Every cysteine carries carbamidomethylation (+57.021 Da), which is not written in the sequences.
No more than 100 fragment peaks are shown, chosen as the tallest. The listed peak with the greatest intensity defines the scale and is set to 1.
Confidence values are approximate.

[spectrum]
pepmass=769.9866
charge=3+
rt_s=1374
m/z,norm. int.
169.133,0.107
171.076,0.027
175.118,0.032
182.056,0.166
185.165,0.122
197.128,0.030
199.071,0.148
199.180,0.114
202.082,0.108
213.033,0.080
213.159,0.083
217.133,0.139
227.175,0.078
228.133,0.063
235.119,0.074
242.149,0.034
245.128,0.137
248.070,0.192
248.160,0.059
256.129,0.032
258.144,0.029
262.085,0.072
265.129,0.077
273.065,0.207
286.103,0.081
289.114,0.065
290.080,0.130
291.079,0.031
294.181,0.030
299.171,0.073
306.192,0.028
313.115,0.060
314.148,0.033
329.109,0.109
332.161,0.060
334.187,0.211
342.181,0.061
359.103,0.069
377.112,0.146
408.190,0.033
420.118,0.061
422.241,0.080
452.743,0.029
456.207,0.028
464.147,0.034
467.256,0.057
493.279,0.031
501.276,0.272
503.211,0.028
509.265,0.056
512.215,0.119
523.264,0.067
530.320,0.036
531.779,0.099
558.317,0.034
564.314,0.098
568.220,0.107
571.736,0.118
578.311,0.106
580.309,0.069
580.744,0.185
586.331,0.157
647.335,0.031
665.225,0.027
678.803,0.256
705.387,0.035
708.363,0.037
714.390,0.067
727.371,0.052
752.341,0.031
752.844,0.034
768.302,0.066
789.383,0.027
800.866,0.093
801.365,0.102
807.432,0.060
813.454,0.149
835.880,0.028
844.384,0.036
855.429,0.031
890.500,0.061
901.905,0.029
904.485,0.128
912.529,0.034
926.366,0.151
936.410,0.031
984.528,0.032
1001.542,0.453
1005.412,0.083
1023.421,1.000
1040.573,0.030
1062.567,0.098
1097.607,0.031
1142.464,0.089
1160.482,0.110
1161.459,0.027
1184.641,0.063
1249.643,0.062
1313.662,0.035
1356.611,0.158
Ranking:
1. (+43.01)-SCESNSPFPVHPGTAECCTK (confident)
Molecular formula: C93H142N28O35S3
Calculated monoisotopic mass: 2306.9355 Da
Error: +1.1 ppm
Intensity explained: 44%
Taxon: Homo sapiens
Measured neutral mass: 2306.938 Da
Peak labels: y2 at 248.160, y3 at 408.190, y4 at 568.220, y6 at 768.302, y8 at 926.366, y9 at 1023.421, y9(2+) at 512.215, y10 at 1160.482, y10(2+) at 580.744, y12 at 1356.611, y12(2+) at 678.803, y13(2+) at 752.341, y14(2+) at 800.866, y15(2+) at 844.384, b2 at 291.079, b3 at 420.118, y9-18 at 1005.412, y9-18(2+) at 503.211, y10-18 at 1142.464, y10-18(2+) at 571.736, y17-17(2+) at 936.410, b2-18 at 273.065, internal PGT at 256.129, internal SNS at 289.114, internal SPF-18 at 314.148, internal SPF at 332.161, internal PVH at 334.187, internal PFP at 342.181, internal CES-18 at 359.103, internal CES at 377.112, internal PGTAE at 456.207, internal PFPVH at 578.311, y13(2+) M+1 at 752.844, y14(2+) M+1 at 801.365

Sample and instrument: Sample species: Homo sapiens. Digested with trypsin. Peptide fragmentation: HCD.